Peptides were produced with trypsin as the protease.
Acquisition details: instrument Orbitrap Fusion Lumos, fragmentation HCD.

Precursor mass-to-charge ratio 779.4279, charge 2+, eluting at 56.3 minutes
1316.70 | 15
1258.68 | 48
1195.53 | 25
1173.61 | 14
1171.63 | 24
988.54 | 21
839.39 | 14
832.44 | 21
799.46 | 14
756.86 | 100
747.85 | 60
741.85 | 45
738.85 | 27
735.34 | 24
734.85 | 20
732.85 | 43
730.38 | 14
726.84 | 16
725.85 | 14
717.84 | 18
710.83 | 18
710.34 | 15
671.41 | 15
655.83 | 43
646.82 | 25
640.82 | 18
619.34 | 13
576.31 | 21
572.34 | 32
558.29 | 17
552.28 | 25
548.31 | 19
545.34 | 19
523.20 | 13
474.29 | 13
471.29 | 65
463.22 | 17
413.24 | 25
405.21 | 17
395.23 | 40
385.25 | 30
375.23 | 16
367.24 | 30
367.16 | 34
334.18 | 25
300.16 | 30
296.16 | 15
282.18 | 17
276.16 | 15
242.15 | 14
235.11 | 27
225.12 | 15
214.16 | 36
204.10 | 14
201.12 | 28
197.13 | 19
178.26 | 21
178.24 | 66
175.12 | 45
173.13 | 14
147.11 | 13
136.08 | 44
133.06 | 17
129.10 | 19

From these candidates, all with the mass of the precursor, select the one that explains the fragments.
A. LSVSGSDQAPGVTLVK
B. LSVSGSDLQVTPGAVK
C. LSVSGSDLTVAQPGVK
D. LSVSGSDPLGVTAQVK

(B)
Totals of matched b and y ions: 4 for A, 8 for B, 5 for C and 4 for D.

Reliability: 99%
Labelled peaks:
| m/z | ion |
|---|---|
| 129.10 | y1-H2O |
| 147.11 | y1 |
| 173.13 | a2 |
| 201.12 | b2 |
| 282.18 | b3-H2O |
| 471.29 | y5 |
| 572.34 | y6 |
| 671.41 | y7 |
| 799.46 | y8 |
| 1171.63 | y12 |
| 1258.68 | y13 |